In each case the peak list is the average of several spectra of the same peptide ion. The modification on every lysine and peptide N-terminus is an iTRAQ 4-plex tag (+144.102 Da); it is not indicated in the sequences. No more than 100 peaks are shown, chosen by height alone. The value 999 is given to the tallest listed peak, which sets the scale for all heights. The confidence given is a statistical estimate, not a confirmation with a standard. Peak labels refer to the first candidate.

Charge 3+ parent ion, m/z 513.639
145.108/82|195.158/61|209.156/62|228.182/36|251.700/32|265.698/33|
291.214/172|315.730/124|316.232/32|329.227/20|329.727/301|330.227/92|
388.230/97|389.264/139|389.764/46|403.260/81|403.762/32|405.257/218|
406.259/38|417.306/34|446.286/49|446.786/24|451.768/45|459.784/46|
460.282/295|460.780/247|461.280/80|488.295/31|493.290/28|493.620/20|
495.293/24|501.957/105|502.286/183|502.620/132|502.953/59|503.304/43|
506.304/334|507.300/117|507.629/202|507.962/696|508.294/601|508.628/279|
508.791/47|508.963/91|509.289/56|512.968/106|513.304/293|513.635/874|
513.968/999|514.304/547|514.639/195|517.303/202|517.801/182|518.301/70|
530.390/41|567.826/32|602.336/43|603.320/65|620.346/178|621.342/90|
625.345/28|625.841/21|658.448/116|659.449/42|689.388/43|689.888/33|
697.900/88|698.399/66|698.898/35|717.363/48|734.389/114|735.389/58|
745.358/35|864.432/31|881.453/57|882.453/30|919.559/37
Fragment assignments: 291.21 [y1 +K], 405.26 [y2 +N], 506.30 [y3 +T], 620.35 [y4 +N], 734.39 [y5 +N], 881.45 [y6 +F], 417.31 [b1 +K], 209.16 [b1 2+], 530.39 [b2 +L], 265.70 [b2 2+], 658.45 [b3 +Q], 329.73 [b3 2+], 403.26 [b4 2+ +F], 919.56 [b5 +N], 460.28 [b5 2+], 517.30 [b6 2+ +N], 567.83 [b7 2+ +T], 388.23 [y2-NH3], 488.30 [y3-H2O], 602.34 [y4-H2O], 603.32 [y4-NH3], 717.36 [y5-NH3], 864.43 [y6-NH3], 451.77 [b5-NH3 2+], 507.63 [parent-H2O 3+], 507.96 [parent-NH3 3+], 513.64 [parent 3+], 145.11 [whole tag], 330.23 [b3 2+ M+1], 403.76 [b4 2+ M+1], 406.26 [y2 M+1], 460.78 [b5 2+ M+1], 461.28 [b5 2+ M+2], 507.30 [y3 M+1], 508.29 [parent-NH3 3+ M+1], 508.63 [parent-NH3 3+ M+2], 508.96 [parent-NH3 3+ M+3], 513.97 [parent 3+ M+1], 514.30 [parent 3+ M+2], 514.64 [parent 3+ M+3], 517.80 [b6 2+ M+1], 518.30 [b6 2+ M+2], 621.34 [y4 M+1], 659.45 [b3 M+1], 735.39 [y5 M+1], 882.45 [y6 M+1]
First choice: KLQFNNTNK (prob. 99%)
Mods: only the fixed ones
Formula: C60[13C]9H115N18[15N]3O18
Calculated mass: 1537.8942 Da
Share of listed intensity explained: 80%
Backbone bonds with an ion: 8 of 8
Order not shown by the fragments: none

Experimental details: Material from Plasmodium falciparum was analysed. Note that fragmentation was by HCD.